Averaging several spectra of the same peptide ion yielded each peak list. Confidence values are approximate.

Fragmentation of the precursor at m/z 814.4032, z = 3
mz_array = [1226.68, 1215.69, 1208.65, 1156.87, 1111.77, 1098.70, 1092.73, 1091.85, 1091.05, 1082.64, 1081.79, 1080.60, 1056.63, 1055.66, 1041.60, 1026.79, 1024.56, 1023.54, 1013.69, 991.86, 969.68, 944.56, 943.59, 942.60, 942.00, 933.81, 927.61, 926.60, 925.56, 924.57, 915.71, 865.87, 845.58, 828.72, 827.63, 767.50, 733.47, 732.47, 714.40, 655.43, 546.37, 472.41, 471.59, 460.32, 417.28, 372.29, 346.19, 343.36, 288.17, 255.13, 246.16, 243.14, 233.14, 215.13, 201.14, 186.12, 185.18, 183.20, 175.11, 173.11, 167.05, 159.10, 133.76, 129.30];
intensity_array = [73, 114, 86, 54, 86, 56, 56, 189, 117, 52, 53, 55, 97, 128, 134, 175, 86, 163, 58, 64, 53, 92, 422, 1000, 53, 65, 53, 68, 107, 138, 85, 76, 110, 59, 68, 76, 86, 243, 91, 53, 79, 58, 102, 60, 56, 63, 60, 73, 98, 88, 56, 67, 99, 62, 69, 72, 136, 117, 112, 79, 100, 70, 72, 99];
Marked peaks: 942.60: y7, 943.59: y7 M+1, 732.47: y5, 1026.79: y17²⁺, 1023.54: b9-H2O, 1041.60: b9, 1055.66: y8, 1091.05: y18²⁺, 1215.69: y9, 175.11: y1, 845.58: y6, 233.14: a2, 288.17: y2, 1056.63: y8 M+1, 714.40: b6-H2O or y5-H2O, 733.47: y5 M+1, 1208.65: b11-H2O, 546.37: y4, 1226.68: b11, 159.10: imm. W, 827.63: y6-H2O, 243.14: b2-H2O, 933.81: y15²⁺, 372.29: b3-H2O, 1098.70: b10, 417.28: y3, 1080.60: b10-H2O, 1156.87: y19²⁺
Peptide candidates:
1. EMEADRPLVGQC(cam)LPLWEELR, 99%
Modified residues: carbamidomethylation on C12
Chemical formula: C106H169N29O33S2
Bond coverage: 15 of 19

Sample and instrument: Organism of origin: Zea mays. Spectra were acquired by HCD fragmentation. MS2 resolution: low (0.5 m/z tolerance).